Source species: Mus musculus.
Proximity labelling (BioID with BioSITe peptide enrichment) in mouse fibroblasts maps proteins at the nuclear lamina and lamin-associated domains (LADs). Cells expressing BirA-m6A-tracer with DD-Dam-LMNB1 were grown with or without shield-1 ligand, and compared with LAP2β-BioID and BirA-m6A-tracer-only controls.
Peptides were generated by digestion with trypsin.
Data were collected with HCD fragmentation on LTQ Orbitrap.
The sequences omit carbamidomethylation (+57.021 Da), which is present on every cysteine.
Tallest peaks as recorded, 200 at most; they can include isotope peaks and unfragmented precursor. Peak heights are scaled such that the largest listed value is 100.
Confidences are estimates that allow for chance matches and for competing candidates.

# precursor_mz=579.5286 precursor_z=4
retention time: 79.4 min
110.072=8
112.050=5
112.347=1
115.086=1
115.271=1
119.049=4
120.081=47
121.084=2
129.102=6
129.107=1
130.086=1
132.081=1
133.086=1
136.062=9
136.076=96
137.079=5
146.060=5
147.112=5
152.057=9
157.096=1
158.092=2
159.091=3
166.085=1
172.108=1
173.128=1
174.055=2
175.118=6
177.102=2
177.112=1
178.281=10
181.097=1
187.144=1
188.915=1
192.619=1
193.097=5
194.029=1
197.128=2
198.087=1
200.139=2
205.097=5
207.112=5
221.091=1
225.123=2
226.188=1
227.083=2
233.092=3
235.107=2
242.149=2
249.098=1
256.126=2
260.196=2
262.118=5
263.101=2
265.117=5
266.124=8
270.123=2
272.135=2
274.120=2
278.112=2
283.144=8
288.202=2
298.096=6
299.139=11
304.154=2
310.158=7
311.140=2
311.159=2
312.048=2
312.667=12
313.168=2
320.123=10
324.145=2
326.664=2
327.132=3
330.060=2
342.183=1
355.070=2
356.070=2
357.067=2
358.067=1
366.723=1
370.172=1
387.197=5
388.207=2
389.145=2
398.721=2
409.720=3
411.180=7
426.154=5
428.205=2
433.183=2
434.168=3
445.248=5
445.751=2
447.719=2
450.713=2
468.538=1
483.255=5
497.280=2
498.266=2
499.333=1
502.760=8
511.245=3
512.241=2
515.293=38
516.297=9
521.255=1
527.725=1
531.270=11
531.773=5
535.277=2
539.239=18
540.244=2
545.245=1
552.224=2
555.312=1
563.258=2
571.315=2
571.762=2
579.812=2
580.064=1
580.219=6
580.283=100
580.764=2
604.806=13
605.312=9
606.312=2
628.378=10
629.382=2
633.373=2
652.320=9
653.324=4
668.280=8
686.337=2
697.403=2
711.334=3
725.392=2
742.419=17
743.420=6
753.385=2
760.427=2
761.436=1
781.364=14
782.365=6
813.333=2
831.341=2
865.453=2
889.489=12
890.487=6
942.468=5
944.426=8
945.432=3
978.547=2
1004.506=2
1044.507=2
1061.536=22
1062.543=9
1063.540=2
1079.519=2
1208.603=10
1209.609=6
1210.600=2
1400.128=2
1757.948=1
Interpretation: ICHQIEYYFGDFNLPRDK
Match probability: 99%
PTMs: only the fixed ones | Chemical formula: C106H151N27O30S | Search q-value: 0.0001 | Source protein: Lupus La protein homolog (Ssb, P32067) | Location: 17-34 | Organism: Mus musculus | Measured neutral mass: 2314.085 Da | Order taken from the database: I1-C2, P15-D17
Explained peaks: 110.072: imm(H), 120.081: imm(F), 121.084: imm(F) M+1, 129.102: y1-H2O, 130.086: y1-NH3, 136.076: imm(Y), 137.079: imm(Y) M+1, 147.112: y1, 177.102: internal FG-CO, 205.097: internal FG, 235.107: internal DF-CO, 242.149: internal QI, 262.118: internal FN, 263.101: internal DF, 266.124: internal HQ, 270.123: b4++, 272.135: internal RD, 274.120: b2, 283.144: internal YF-CO, 298.096: internal CH, 299.139: internal YY-CO, 311.140: internal YF, 320.123: internal FGD, 326.664: b5++, 327.132: internal YY, 411.180: b3, 426.154: internal CHQ, 434.168: internal GDFN, 445.248: y7++, 445.751: y7++ M+1, 497.280: y4-H2O, 498.266: y4-NH3, 502.760: y8++, 511.245: a4, 515.293: y4, 516.297: y4 M+1, 531.270: y9++, 531.773: y9++ M+1, 539.239: b4, 540.244: b4 M+1, 545.245: b8-H2O++, 604.806: y10++, 605.312: y10++ M+1, 628.378: y5, 629.382: y5 M+1, 652.320: b5, 653.324: b5 M+1, 686.337: y11++, 725.392: y6-NH3, 742.419: y6, 743.420: y6 M+1, 781.364: b6, 782.365: b6 M+1, 889.489: y7, 890.487: y7 M+1, 944.426: b7, 945.432: b7 M+1, 1004.506: y8, 1044.507: y9-NH3, 1061.536: y9, 1062.543: y9 M+1, 1063.540: y9 M+2, 1208.603: y10, 1209.609: y10 M+1